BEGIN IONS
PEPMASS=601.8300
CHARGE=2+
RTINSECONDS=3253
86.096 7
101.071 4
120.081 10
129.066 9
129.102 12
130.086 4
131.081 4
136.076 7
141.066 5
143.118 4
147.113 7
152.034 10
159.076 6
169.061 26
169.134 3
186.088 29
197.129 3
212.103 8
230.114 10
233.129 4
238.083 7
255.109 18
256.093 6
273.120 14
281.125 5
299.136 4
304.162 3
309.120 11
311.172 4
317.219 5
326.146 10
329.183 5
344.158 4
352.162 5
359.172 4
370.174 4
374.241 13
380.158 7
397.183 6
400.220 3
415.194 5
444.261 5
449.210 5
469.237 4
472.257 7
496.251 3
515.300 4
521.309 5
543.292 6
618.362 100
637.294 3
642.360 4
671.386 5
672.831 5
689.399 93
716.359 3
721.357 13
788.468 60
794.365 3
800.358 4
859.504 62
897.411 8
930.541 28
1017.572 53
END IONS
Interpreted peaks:
147.113 y1 +K
317.219 y3 +GL
374.241 y4 +G
521.309 y5 +F
618.362 y6 +P
689.399 y7 +A
788.468 y8 +V
859.504 y9 +A
930.541 y10 +A
1017.572 y11 +S
186.088 b2 +GQ
273.120 b3 +S
344.158 b4 +A
415.194 b5 +A
129.102 y1-H2O
130.086 y1-NH3
169.061 b2-NH3
255.109 b3-H2O
256.093 b3-NH3
326.146 b4-H2O
397.183 b5-H2O
496.251 b6-H2O
131.081 int SA-CO
141.066 int SA-H2O
159.076 int SA
212.103 int SAA-H2O
230.114 int SAA
329.183 int SAAV
359.172 int PFGG
472.257 int PFGGL
86.096 imm. L/I
101.071 imm. Q
120.081 imm. F
Candidate: GQSAAVAPFGGLK
How sure: 0.99
PTMs: none | Calculated mass: 1201.6455 Da | Error: -0.1 ppm | Intensity explained: 79% | Backbone bonds with an ion: 10 of 12 | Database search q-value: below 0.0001 | Observed mass: 1201.645 Da | Order not fixed by the main ion series: G1-Q2, G11-L12

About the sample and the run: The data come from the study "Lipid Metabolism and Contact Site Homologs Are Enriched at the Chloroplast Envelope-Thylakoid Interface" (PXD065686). Origin (species): Lathyrus oleraceus. Sample details: material: chloroplast membrane fraction; extract: sucrose gradient membrane fraction, in-gel tryptic digest. The protease used was trypsin. Measured on Orbitrap Eclipse.